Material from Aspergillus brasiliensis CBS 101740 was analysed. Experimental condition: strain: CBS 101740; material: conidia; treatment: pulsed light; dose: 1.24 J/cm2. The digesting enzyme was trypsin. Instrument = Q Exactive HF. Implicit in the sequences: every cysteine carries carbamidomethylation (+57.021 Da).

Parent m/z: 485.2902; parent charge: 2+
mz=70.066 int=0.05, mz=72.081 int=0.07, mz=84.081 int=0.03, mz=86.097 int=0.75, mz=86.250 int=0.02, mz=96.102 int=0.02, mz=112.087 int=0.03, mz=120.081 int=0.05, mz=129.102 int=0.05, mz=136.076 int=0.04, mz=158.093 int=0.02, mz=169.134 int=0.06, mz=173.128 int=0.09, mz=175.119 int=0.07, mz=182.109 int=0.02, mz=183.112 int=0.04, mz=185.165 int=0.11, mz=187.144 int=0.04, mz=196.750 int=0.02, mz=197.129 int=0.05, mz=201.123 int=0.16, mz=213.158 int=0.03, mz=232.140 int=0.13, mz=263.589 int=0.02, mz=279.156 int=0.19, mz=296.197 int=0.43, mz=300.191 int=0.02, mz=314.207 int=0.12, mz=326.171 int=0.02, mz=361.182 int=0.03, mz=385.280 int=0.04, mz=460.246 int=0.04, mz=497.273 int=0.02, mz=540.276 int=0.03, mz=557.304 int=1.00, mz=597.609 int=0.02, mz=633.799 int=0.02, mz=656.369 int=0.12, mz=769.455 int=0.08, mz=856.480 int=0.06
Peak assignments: y1 +R = 175.119, y2 +G = 232.140, y3 +E = 361.182, y4 +V = 460.246, y5 +P = 557.304, y5(2+) = 279.156, y6 +V = 656.369, y7 +L = 769.455, y8 +S = 856.480, b2 +LS = 201.123, b3 +L = 314.207, y1-NH3 = 158.093, y5-NH3 = 540.276, b2-H2O = 183.112, b3-H2O = 296.197, a2 = 173.128, internal VP-CO = 169.134, internal LV-CO = 185.165, internal VP = 197.129, internal LV = 213.158, internal SLV = 300.191, internal PVE = 326.171, immonium P = 70.066, immonium V = 72.081, immonium L/I = 86.097, immonium R-NH3 = 112.087
Ranking:
  LSLVPVEGR [99%]
Modified residues: none; Calculated mass: 968.5655 Da; Bonds covered: 8 of 8; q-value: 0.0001; Protein match: PCI domain-containing protein (ASPBRDRAFT_114670, A0A1L9V2S8); Protein positions: 320-328; Species: Aspergillus brasiliensis; Observed mass: 968.566 Da